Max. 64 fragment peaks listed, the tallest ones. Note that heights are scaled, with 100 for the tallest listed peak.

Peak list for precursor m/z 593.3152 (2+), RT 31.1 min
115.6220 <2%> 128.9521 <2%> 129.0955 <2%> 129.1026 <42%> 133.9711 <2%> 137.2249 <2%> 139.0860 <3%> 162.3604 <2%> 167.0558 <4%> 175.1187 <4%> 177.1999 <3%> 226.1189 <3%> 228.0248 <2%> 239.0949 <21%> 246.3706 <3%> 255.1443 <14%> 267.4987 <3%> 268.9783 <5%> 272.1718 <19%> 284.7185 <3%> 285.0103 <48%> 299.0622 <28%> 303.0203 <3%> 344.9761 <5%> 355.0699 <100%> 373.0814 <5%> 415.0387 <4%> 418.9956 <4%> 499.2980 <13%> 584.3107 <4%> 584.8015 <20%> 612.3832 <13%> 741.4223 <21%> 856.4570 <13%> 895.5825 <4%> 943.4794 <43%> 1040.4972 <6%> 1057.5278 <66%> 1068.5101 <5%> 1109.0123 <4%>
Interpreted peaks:
ion	m/z
y1	175.1187
b2-NH3	226.1189
y2-NH3	255.1443
y2	272.1718
y4	499.2980
precursor-H2O++	584.3107
precursor-NH3++	584.8015
y5	612.3832
y6	741.4223
y7	856.4570
y8	943.4794
y9-NH3	1040.4972
y9	1057.5278
Interpretation: KNSDEINIPR 99%
Chemical formula: C49H84N16O18
Error: +0.8 ppm
Source protein: Fanconi anemia group D2 protein (FANCD2, Q9BXW9)
Protein positions: 165-174
Protein's organism: Homo sapiens
Measured neutral mass: 1184.616 Da
Order not shown by the fragments: N7-I8

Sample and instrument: The sample was prepared from Homo sapiens. Ions fragmented via HCD.